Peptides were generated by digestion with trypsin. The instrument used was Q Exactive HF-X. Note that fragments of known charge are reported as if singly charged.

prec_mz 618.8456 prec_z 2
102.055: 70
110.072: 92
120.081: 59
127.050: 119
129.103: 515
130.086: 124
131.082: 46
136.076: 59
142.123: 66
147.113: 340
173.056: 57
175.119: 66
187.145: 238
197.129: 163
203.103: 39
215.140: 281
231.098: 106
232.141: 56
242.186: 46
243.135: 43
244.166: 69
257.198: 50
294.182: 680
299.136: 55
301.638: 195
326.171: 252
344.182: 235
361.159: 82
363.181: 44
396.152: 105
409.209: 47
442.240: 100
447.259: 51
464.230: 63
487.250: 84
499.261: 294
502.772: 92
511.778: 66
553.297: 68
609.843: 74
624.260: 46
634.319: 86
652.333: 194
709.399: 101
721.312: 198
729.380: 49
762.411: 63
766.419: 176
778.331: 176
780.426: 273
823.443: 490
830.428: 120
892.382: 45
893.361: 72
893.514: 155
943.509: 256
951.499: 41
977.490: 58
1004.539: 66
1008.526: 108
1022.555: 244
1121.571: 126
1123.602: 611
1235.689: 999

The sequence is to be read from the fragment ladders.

Charge 2+ and m/z 618.8456 put the neutral mass of the precursor at 1235.677 Da.

Series: y; read from: C-terminus; start: water plus a proton (19.018):
y1 147.113: +128.095 = K
y2 294.182: +147.069 = F
y3 409.209: +115.027 = D
y5 652.333: +243.124 = a gap consistent with D + K, or R + S
y6 780.426: +128.093 = K
y7 893.514: +113.088 = L/I
y8 1022.555: +129.041 = E
y9 1123.602: +101.047 = T
Gap from the last y ion to MH+: 113.08 = L/I

Reading the b ions from the N-terminus, with a proton (1.007) as the start:
b2 215.140: +214.133 = a gap consistent with L/I + T
b3 344.182: +129.042 = E
b(n) 943.509: +599.327 = residues left unassigned
End of the b ladder to MH+ - H2O: 275.16 = a gap consistent with F + K

The steps fix LTELK(243.124 Da)DFK, where a mass stands for residues that they leave open. L = Leu or Ile.

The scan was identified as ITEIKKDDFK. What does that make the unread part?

- KD: calculated 243.122, observed 243.124
The peptide's calculated mass is 1235.676 Da.

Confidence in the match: 99%
What each peak is:
102.055,imm E
120.081,imm F
129.103,y1-H2O
130.086,y1-NH3
147.113,y1
187.145,a2
197.129,b2-H2O
203.103,internal TE-CO
215.140,b2
231.098,internal TE
242.186,internal IK
243.135,internal EI
257.198,internal KK
294.182,y2
326.171,b3-H2O
344.182,b3
409.209,y3
447.259,y7(2+)
487.250,internal KKDD
502.772,y8-H2O(2+)
511.778,y8(2+)
553.297,y9-H2O(2+)
609.843,p-H2O(2+)
634.319,y5-H2O
652.333,y5
762.411,y6-H2O
780.426,y6
893.514,y7
943.509,b8
1004.539,y8-H2O
1022.555,y8
1123.602,y9